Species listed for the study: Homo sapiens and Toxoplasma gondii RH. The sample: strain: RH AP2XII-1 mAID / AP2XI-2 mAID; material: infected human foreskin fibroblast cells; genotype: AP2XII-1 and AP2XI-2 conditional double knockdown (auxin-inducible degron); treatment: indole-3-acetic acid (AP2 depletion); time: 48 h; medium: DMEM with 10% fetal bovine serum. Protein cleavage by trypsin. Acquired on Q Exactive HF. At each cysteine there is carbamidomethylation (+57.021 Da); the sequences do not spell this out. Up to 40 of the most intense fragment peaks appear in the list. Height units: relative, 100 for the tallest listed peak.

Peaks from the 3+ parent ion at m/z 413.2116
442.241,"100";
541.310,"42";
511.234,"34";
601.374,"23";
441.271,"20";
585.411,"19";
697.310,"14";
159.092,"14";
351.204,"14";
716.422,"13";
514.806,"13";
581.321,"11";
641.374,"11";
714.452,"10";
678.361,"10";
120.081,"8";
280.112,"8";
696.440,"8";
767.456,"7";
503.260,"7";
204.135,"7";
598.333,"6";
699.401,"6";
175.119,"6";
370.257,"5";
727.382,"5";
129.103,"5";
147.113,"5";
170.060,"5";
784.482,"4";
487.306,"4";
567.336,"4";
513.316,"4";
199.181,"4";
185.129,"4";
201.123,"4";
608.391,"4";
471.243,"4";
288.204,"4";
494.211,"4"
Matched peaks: 120.081 (Imm-F) | 129.103 (y1-H2O) | 147.113 (y1) | 159.092 (Imm-W) | 204.135 (y2) | 351.204 (y3) | 442.241 (b4) | 494.211 (y4-NH3) | 511.234 (y4) | 513.316 (a5) | 541.310 (b5) | 697.310 (y5)
Top hit: ARVDVWCFGK
How sure: very strong, 99%
Calculated mass: 1236.6074 Da
Precursor mass error: +4.5 ppm
Matched intensity: 52%
Bonds covered: 6 of 9
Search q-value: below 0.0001
Protein match: Eukaryotic translation initiation factor 2 subunit 1 (BN1205_097260, B9PII8)
Location: 205-214
Taxon: Toxoplasma gondii
Measured neutral mass: 1236.613 Da
Stretches of unproven order: A1-D4